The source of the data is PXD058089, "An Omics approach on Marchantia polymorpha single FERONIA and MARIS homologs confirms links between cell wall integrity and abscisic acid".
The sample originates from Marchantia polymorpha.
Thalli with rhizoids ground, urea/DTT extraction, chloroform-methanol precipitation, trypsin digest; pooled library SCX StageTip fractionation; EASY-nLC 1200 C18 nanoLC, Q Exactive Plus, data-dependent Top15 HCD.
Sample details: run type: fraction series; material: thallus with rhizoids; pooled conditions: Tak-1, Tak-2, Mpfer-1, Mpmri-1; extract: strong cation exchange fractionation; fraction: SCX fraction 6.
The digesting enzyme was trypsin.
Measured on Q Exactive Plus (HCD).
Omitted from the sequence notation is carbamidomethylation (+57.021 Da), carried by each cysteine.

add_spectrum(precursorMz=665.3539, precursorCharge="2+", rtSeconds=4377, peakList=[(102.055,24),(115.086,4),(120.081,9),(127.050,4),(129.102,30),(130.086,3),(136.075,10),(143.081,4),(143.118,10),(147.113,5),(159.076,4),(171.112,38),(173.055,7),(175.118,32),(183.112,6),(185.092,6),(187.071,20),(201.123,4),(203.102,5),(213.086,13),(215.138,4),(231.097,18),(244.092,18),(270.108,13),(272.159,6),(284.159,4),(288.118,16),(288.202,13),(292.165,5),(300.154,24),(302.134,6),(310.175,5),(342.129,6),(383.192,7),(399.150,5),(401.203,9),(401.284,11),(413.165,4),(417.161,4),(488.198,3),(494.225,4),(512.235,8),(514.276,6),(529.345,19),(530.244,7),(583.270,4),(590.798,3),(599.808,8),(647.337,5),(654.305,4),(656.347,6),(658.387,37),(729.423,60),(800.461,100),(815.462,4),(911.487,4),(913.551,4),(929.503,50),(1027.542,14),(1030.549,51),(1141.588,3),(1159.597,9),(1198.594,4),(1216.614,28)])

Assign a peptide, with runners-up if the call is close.
LGETEAAEQLLR
Est. probability: 99%
Close rivals: none

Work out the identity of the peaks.
102.055 → imm(E)
115.086 → internal AA-CO
143.081 → internal AA
143.118 → a2+
159.076 → internal GE-CO
171.112 → b2+
175.118 → y1+
187.071 → internal GE
203.102 → internal ET-CO
213.086 → internal ET-H2O
231.097 → internal ET
270.108 → internal GET-H2O
272.159 → a3+
288.118 → internal GET
288.202 → y2+
300.154 → b3+
302.134 → internal TEA
383.192 → b4-H2O+
401.203 → b4+
401.284 → y3+
417.161 → internal GETE
512.235 → b5-H2O+
529.345 → y4+
530.244 → b5+
583.270 → b6-H2O+
599.808 → y11-H2O++
654.305 → b7-H2O+
656.347 → precursor-H2O++
658.387 → y5+
729.423 → y6+
800.461 → y7+
911.487 → y8-H2O+
929.503 → y8+
1030.549 → y9+
1141.588 → y10-H2O+
1159.597 → y10+
1198.594 → y11-H2O+
1216.614 → y11+